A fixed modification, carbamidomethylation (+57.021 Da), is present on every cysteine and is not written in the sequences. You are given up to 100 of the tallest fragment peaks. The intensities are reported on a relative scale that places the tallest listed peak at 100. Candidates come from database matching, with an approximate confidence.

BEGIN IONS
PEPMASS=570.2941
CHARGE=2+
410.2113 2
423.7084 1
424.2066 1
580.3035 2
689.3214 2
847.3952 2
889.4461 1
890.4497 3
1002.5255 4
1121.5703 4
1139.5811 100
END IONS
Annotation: [(423.7084, "b6++"), (580.3035, "b4"), (689.3214, "y5"), (889.4461, "y6"), (1002.5255, "y7"), (1139.5811, "p")]
Putative peptide: HLK(lac)EEHFK
How sure: about even
Observed mass: 1138.574 Da

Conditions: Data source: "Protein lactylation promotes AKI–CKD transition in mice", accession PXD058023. Sample species: Mus musculus. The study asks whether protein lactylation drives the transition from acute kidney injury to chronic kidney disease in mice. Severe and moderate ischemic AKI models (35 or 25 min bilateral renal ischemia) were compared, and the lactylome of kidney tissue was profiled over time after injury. Sample conditions: material: kidney. For digestion, trypsin was used. The instrument used was timsTOF Pro. Peaks come from MaxQuant's processed lists, in which most multiply charged fragments are given as 1+.